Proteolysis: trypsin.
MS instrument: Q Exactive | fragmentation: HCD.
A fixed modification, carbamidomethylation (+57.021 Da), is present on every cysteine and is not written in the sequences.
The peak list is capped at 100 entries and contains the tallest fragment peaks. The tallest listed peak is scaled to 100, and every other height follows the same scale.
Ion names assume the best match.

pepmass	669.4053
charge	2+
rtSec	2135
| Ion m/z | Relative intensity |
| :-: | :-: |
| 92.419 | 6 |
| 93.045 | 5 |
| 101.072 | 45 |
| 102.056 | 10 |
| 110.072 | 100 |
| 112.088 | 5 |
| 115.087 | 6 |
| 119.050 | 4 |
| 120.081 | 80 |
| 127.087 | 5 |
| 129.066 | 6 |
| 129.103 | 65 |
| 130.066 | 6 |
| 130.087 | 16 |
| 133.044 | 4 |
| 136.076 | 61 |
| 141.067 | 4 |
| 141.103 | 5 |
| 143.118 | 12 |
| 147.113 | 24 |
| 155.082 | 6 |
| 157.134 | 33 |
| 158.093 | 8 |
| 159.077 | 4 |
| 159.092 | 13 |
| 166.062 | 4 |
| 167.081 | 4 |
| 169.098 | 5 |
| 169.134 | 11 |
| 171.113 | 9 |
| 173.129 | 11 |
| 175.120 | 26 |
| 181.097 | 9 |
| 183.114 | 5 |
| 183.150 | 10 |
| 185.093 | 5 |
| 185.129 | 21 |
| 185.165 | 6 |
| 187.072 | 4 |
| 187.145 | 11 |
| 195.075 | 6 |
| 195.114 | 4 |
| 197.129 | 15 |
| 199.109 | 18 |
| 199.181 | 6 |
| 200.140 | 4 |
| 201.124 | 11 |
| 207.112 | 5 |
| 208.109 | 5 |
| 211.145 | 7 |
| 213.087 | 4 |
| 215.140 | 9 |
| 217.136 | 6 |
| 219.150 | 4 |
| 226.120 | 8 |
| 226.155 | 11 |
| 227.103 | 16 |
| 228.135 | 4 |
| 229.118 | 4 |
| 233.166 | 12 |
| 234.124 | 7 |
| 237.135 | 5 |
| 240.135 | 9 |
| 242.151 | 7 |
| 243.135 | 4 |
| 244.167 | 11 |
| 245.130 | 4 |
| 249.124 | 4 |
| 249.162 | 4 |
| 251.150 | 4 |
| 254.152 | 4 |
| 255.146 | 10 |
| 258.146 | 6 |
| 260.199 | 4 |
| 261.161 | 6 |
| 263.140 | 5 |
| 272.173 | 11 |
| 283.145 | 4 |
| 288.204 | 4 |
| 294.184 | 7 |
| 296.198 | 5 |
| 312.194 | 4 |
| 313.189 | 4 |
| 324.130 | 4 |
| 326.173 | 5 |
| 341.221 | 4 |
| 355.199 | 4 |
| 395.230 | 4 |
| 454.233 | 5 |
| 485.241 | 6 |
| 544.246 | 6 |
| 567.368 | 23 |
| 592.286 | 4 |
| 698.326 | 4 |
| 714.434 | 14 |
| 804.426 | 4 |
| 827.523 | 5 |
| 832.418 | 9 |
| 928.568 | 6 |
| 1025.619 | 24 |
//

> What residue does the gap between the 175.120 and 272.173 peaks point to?
Peak-to-peak difference 97.053; matches proline (P), residue mass 97.053.

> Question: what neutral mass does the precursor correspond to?
Mass (neutral) 1336.796 Da, computed as (m/z − 1.00728) × 2.

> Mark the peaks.
- 175.12: y1 +R
- 272.17: y2 +P
- 567.37: y5 +PVV
- 714.43: y6 +F
- 827.52: y7 +I
- 928.57: y8 +T
- 1025.62: y9 +P
- 185.13: b2 +AL
- 313.19: b3 +Q
- 158.09: y1-NH3
- 255.15: y2-NH3
- 157.13: a2
- 294.18: internal PTI-H2O
- 296.20: internal PVV
- 312.19: internal PTI
- 101.07: imm(Q)
- 112.09: imm(R-NH3)
- 120.08: imm(F)

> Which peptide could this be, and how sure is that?
ALQPTIFPVVPR
Certainty: firm

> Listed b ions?
b2 and b3.

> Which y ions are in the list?
y1, y2, y5, y6, y7, y8 and y9.

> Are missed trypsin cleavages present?
It has none.